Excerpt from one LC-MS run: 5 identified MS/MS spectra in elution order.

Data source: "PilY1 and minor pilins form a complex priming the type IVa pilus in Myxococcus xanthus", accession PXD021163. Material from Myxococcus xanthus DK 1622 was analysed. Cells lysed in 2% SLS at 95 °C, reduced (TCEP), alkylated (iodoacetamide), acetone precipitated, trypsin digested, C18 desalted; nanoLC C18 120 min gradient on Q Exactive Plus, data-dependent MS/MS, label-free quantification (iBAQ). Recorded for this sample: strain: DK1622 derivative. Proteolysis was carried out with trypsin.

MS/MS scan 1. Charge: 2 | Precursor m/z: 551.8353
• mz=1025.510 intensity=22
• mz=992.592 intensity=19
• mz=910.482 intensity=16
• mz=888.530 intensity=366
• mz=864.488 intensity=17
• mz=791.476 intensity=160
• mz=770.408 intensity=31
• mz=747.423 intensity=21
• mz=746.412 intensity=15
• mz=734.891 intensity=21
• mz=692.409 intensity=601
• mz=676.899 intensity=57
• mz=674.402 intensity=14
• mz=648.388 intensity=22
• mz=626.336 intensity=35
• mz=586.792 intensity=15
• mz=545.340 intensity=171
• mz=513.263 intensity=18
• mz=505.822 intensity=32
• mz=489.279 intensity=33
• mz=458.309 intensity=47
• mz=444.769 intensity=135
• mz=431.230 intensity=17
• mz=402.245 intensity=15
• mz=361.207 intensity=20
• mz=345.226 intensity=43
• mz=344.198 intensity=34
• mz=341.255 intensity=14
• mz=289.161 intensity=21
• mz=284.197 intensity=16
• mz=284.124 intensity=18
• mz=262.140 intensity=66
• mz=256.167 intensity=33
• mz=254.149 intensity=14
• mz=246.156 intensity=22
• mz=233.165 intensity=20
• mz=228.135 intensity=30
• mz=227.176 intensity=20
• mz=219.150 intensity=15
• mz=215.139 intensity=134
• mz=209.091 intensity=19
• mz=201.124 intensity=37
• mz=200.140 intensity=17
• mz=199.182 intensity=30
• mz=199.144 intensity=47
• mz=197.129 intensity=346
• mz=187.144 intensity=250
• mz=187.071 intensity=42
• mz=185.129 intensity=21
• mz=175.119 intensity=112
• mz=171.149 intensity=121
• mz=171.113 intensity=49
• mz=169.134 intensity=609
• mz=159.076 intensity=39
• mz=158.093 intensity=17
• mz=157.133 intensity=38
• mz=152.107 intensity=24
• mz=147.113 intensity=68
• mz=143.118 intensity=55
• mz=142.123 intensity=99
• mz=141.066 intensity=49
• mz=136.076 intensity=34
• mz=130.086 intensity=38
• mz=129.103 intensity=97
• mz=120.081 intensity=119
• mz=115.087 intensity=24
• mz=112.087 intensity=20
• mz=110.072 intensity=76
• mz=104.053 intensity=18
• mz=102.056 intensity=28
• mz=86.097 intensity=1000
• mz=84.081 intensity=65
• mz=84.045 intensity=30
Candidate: ITPVFSLVAR (prob. 0.99)
Mods: none
Molecular formula: C52H87N13O13
Calculated monoisotopic mass: 1101.6546 Da
Precursor error: +1.3 ppm
Bond coverage: 8 of 9
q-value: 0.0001
Stretches of unproven order: I1-T2
Ions assigned: immonium L/I = 86.10 | immonium R-NH3 = 112.09 | immonium F = 120.08 | int. VA-CO = 143.12 | y1-NH3 = 158.09 | int. VA = 171.11 | y1 = 175.12 | a2 = 187.14 | b2-H2O = 197.13 | int. SL = 201.12 | b2 = 215.14 | y2 = 246.16 | a3 = 284.20 | int. PVF = 344.20 | y3 = 345.23 | int. PVFS = 431.23 | y8++ = 444.77 | y4 = 458.31 | y5 = 545.34 | y6-H2O = 674.40 | y6 = 692.41 | y7 = 791.48 | y8 = 888.53
Probably co-isolated: VVGLIFDGNLHSLGGR (3+), giving b2 = 199.14 | b3 = 256.17 | y3 = 289.16 | y4 = 402.25 | y5 = 489.28 | y6 = 626.34 | y9 = 910.48 | y10 = 1025.51

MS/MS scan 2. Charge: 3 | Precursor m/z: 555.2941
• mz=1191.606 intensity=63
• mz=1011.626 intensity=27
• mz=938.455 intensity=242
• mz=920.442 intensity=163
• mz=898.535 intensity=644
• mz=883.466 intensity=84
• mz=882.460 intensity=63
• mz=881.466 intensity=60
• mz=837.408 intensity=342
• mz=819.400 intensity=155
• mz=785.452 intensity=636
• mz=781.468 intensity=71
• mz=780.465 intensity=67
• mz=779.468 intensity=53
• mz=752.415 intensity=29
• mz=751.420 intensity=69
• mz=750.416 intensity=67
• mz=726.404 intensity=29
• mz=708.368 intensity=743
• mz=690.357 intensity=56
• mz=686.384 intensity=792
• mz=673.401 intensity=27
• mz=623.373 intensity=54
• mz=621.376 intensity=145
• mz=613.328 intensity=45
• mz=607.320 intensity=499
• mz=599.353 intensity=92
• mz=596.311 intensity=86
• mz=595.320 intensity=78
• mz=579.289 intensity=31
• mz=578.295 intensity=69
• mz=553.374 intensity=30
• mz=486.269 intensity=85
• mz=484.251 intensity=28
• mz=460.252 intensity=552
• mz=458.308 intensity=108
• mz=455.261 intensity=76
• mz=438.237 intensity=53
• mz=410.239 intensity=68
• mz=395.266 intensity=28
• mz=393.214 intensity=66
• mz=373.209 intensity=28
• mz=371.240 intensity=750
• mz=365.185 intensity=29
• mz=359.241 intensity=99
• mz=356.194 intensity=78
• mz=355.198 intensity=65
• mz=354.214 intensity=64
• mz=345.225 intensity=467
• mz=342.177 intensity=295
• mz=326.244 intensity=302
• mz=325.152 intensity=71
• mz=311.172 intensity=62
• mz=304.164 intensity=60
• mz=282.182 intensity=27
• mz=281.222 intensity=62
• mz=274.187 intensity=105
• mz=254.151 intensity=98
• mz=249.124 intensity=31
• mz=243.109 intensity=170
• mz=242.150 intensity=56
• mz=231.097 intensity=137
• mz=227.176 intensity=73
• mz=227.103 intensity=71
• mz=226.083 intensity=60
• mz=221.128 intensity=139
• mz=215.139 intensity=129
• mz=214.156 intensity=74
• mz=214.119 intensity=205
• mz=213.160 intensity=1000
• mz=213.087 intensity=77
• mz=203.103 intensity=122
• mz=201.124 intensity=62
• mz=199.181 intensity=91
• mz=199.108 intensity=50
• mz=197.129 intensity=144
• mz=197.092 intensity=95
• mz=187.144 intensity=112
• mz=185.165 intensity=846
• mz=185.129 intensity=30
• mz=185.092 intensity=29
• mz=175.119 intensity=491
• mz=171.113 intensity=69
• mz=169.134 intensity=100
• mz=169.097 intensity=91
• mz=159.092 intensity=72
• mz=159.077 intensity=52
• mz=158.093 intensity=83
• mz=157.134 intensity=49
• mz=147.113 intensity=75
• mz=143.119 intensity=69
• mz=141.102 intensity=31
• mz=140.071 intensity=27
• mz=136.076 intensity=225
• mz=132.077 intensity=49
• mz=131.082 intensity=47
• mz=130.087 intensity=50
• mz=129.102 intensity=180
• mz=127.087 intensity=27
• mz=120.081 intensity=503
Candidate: VNQIGTLTETFDAVR (prob. 0.99)
Mods: none
Molecular formula: C72H118N20O25
Calculated monoisotopic mass: 1662.8577 Da
Precursor error: +1.7 ppm
Bond coverage: 12 of 14
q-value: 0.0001
Stretches of unproven order: V1-N2, G5-T6
Ions assigned: immonium F = 120.08 | y1-NH3 = 158.09 | y1 = 175.12 | b2-NH3 = 197.09 | b2 = 214.12 | y2 = 274.19 | y5++ = 304.16 | b3-NH3 = 325.15 | b3 = 342.18 | y3 = 345.23 | int. NQI = 356.19 | int. GTLT = 373.21 | b4-NH3 = 438.24 | b4 = 455.26 | y4 = 460.25 | b6-H2O = 595.32 | y5 = 607.32 | b6 = 613.33 | y6-H2O = 690.36 | y6 = 708.37 | y7-H2O = 819.40 | y7 = 837.41 | y8-H2O = 920.44 | y8 = 938.46 | y11-H2O = 1191.61
Probably co-isolated: VLLVSLDPVR (2+), giving b2 = 213.16 | b3 = 326.24 | y3 = 371.24 | y4 = 486.27 | y5 = 599.35 | y6 = 686.38 | y7 = 785.45 | y8 = 898.54 | y9 = 1011.63

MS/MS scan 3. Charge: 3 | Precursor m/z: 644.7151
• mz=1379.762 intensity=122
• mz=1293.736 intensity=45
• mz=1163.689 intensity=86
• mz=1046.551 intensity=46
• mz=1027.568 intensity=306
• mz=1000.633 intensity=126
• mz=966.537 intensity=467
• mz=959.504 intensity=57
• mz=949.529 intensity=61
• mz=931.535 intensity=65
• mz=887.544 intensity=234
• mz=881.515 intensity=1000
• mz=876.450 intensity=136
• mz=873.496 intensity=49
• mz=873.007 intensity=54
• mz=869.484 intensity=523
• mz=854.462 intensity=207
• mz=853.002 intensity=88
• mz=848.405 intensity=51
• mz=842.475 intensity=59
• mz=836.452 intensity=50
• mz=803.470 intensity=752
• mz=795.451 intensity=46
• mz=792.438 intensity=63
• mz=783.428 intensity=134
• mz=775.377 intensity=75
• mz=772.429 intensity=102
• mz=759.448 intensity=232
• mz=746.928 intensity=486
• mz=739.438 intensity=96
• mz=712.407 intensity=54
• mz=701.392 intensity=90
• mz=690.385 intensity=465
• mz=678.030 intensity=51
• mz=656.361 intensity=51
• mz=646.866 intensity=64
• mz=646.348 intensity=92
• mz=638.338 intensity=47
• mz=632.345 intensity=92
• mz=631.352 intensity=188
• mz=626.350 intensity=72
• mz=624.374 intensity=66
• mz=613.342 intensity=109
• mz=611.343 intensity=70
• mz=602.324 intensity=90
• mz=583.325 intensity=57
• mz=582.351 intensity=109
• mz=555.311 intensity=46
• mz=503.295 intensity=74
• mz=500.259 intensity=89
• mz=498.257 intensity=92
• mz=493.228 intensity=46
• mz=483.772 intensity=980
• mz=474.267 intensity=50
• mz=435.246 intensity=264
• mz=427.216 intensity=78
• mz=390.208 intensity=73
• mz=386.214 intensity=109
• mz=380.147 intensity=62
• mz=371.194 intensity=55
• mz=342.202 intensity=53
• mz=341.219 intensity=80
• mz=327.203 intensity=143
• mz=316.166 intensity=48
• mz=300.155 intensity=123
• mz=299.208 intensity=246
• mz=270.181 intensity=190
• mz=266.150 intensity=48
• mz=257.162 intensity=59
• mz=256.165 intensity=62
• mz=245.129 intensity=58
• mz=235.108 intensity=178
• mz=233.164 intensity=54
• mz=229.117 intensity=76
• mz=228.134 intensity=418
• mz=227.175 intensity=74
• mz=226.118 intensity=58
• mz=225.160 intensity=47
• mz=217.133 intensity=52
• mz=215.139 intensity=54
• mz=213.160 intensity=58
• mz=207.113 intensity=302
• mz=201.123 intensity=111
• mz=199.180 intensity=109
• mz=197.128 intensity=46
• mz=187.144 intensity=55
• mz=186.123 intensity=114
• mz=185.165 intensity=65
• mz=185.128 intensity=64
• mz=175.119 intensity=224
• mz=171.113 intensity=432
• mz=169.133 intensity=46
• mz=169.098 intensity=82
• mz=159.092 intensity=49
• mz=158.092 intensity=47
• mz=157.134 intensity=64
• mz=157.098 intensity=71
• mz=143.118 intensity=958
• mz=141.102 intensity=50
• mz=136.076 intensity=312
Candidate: AVGVLLSEYIKKQLSQR (prob. 0.99)
Mods: none
Molecular formula: C87H150N24O25
Calculated monoisotopic mass: 1931.1204 Da
Precursor error: +1.6 ppm
Bond coverage: 14 of 16
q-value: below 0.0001
Stretches of unproven order: A1-V2, S15-Q16
Ions assigned: immonium Y = 136.08 | a2 = 143.12 | int. VG = 157.10 | y1-NH3 = 158.09 | b2 = 171.11 | y1 = 175.12 | int. VL-CO = 185.17 | int. LL-CO = 199.18 | int. LS = 201.12 | int. VL = 213.16 | int. LL = 227.18 | b3 = 228.13 | int. VGV = 256.17 | int. KQ = 257.16 | int. GVL = 270.18 | a4 = 299.21 | b4 = 327.20 | int. SEY = 380.15 | y3 = 390.21 | int. LSEY = 493.23 | y4 = 503.30 | y9++ = 582.35 | y5-H2O = 613.34 | y5 = 631.35 | y10++ = 646.87 | y11++ = 690.39 | y12++ = 746.93 | y6 = 759.45 | y13++ = 803.47 | y14++ = 853.00 | y15-NH3++ = 873.01 | y15++ = 881.52 | y7 = 887.54 | y8 = 1000.63 | y9 = 1163.69 | y11 = 1379.76
Probably co-isolated: DLKPTLDALPPAVQEAVR (3+), giving b2 = 229.12 | y4 = 474.27 | b5 = 555.31 | y5 = 602.32 | y6 = 701.39 | y7 = 772.43 | b7 = 783.43 | b8 = 854.46 | y8 = 869.48 | y9 = 966.54

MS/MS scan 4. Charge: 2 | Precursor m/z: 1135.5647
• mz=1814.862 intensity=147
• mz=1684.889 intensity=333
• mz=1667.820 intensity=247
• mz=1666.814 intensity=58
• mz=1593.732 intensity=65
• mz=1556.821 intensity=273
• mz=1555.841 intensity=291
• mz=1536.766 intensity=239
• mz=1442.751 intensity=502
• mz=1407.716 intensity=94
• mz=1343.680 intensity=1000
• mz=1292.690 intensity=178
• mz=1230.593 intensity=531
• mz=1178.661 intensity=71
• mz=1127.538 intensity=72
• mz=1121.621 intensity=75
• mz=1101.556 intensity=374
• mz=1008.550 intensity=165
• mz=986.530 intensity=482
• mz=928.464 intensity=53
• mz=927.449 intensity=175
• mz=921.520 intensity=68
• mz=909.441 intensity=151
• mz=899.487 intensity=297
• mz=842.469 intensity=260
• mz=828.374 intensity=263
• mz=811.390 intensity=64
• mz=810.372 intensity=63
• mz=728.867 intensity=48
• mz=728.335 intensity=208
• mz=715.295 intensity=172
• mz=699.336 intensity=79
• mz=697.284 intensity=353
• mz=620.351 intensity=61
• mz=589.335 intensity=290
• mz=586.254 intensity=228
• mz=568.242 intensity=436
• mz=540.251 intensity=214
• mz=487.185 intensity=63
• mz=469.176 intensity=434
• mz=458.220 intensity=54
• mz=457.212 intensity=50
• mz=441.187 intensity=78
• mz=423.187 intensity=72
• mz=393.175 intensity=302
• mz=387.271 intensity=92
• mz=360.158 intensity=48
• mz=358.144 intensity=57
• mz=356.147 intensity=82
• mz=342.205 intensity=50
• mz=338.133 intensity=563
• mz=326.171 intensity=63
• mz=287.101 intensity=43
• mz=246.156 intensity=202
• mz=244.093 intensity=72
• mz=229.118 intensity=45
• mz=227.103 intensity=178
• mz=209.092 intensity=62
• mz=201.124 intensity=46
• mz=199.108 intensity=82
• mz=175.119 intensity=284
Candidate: EPEMVELVLEDSGPGVSDVIR (prob. 0.99)
Mods: none
Molecular formula: C97H160N24O36S
Calculated monoisotopic mass: 2269.1148 Da
Precursor error: +0.0 ppm
Bond coverage: 15 of 20
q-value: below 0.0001
Stretches of unproven order: E1-P2, P14-V16, S17-D18, V19-I20
Ions assigned: y1 = 175.12 | a2 = 199.11 | int. VE-CO = 201.12 | b2-H2O = 209.09 | b2 = 227.10 | int. VE = 229.12 | b3-H2O = 338.13 | b3 = 356.15 | int. PEM = 358.14 | int. EMV = 360.16 | y3 = 387.27 | int. PEMV = 457.21 | b4-H2O = 469.18 | b4 = 487.19 | b5-H2O = 568.24 | b5 = 586.25 | y5 = 589.34 | b6-H2O = 697.28 | int. PEMVEL = 699.34 | b6 = 715.30 | b7-H2O = 810.37 | b7 = 828.37 | y8 = 842.47 | y9 = 899.49 | b8-H2O = 909.44 | b8 = 927.45 | y10 = 986.53 | y11 = 1101.56 | y12 = 1230.59 | y13 = 1343.68 | y14 = 1442.75 | y15 = 1555.84 | y16 = 1684.89

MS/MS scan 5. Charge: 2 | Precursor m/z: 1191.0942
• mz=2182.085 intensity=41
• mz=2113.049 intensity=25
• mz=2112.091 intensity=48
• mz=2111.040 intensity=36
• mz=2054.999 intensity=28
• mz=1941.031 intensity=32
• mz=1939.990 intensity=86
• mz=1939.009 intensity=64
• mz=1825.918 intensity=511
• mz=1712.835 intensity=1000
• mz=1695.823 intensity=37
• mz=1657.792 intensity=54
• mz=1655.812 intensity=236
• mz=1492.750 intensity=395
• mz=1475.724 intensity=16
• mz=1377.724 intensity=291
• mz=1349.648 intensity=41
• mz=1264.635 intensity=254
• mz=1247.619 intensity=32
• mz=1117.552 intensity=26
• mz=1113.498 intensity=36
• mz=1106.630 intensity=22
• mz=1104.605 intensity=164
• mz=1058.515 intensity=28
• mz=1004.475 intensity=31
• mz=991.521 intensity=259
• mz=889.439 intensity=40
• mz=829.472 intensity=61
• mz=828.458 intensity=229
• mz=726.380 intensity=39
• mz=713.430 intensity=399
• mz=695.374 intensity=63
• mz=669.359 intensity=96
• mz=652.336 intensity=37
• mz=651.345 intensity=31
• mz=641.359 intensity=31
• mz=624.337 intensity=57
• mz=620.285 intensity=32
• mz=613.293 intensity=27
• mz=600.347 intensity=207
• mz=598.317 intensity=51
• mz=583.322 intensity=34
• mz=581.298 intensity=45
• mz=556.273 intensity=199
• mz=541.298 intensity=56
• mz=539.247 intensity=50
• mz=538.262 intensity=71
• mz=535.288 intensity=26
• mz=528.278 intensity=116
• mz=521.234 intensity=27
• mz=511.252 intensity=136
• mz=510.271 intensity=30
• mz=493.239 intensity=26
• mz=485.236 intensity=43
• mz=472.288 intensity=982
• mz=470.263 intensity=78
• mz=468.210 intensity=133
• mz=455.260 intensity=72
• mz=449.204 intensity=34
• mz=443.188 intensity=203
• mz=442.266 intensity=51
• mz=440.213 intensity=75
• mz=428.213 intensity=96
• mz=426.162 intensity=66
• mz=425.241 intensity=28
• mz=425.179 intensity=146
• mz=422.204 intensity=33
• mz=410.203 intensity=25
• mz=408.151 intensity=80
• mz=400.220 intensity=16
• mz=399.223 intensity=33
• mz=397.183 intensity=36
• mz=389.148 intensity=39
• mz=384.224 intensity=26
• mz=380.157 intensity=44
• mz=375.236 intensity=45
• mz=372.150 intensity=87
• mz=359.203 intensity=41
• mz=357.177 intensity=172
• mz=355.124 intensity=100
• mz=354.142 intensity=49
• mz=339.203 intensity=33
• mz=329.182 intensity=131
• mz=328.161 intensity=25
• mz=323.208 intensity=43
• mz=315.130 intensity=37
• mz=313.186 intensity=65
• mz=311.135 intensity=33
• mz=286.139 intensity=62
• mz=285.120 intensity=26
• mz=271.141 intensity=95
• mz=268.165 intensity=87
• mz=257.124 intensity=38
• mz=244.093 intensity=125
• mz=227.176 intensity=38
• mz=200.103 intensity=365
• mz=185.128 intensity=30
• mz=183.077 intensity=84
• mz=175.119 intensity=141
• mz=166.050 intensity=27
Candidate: AQAGDILGYDLC(+57.02)LYDLQPSIR (prob. 0.99)
Mods: carbamidomethylation on C12
Molecular formula: C105H165N27O34S
Calculated monoisotopic mass: 2380.1733 Da
Precursor error: +0.2 ppm
Bond coverage: 18 of 20
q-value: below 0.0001
Stretches of unproven order: A1-Q2, S19-I20
Ions assigned: y1 = 175.12 | b2-NH3 = 183.08 | b2 = 200.10 | int. IL = 227.18 | int. AGD = 244.09 | int. QAG = 257.12 | b3 = 271.14 | int. GDI = 286.14 | b4-NH3 = 311.14 | b4 = 328.16 | int. LQP = 339.20 | int. DLQ = 357.18 | int. QAGD = 372.15 | y3 = 375.24 | int. DLC(+57.02) = 389.15 | int. GDIL = 399.22 | b5-H2O = 425.18 | b5-NH3 = 426.16 | b5 = 443.19 | int. LGYD = 449.20 | y4-NH3 = 455.26 | y4 = 472.29 | a6 = 528.28 | b6-H2O = 538.26 | b6-NH3 = 539.25 | b6 = 556.27 | y5-NH3 = 583.32 | y5 = 600.35 | a7 = 641.36 | b7-H2O = 651.35 | b7-NH3 = 652.34 | b7 = 669.36 | y6 = 713.43 | b8 = 726.38 | y7 = 828.46 | b9 = 889.44 | y8 = 991.52 | b10 = 1004.48 | y9 = 1104.61 | b11 = 1117.55 | y10-NH3 = 1247.62 | y10 = 1264.64 | y11 = 1377.72 | y12-NH3 = 1475.72 | y12 = 1492.75 | y13 = 1655.81 | y14 = 1712.84 | y15 = 1825.92 | y16 = 1939.01 | y18 = 2111.04 | y19 = 2182.09